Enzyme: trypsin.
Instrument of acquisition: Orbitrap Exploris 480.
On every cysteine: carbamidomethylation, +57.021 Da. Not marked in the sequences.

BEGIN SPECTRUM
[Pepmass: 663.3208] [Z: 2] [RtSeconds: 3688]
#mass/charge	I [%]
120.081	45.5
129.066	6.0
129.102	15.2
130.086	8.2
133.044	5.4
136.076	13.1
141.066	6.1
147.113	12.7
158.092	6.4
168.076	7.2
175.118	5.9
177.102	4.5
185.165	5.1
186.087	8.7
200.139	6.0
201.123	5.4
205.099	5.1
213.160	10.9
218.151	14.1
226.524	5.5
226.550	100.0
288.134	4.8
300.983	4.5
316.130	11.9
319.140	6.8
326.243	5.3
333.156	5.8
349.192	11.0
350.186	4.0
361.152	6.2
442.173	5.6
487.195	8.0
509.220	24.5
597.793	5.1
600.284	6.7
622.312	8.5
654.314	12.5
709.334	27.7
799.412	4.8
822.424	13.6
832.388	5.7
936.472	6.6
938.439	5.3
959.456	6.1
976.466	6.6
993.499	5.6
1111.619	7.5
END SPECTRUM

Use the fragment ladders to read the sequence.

In neutral form, the 2+ precursor at m/z 663.3208 has a mass of 1324.627 Da.

y ions: C-terminus first, starting mass water plus a proton (19.018):
y1 147.113: +128.095 = K
y2 218.151: +71.038 = A
y3 349.192: +131.041 = M
y4 509.220: +160.028 = C(+57.02)
y5 622.312: +113.092 = L/I
y6 709.334: +87.022 = S
y7 822.424: +113.090 = L/I
y8 936.472: +114.048 = N
y9 993.499: +57.027 = G
From the end of the y ladder to the whole peptide (MH+): 332.14 = a gap of unknown composition

The b ions, taken from the N-terminus, build up from a proton (1.007):
b2 186.087: +185.080 = possibly A + N, or G + Q (order not shown)
b3 333.156: +147.069 = F

Sequence with mass gaps: [185.080]FGNLSLCMAK. L = Leu or Ile.

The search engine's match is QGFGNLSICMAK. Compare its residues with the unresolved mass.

QG weighs 185.080, for the gap of 185.080.
The whole peptide comes to 1324.627 Da, against 1324.627 measured.

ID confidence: 99%
Labelled peaks: 120.081: imm. F, 129.102: y1-18, 130.086: y1-17, 133.044: imm. C(cam), 147.113: y1, 158.092: a2, 168.076: b2-18, 177.102: int(GF-28), 186.087: b2, 200.139: y2-18, 201.123: y2-17, 205.099: int(GF), 218.151: y2, 316.130: b3-17, 319.140: int(FGN), 333.156: b3, 349.192: y3, 361.152: int(SIC), 487.195: b5-17, 509.220: y4, 600.284: b6-17, 622.312: y5, 654.314: prec-18(2+), 709.334: y6, 799.412: b8-18, 822.424: y7, 936.472: y8, 959.456: b9-18, 976.466: y9-17, 993.499: y9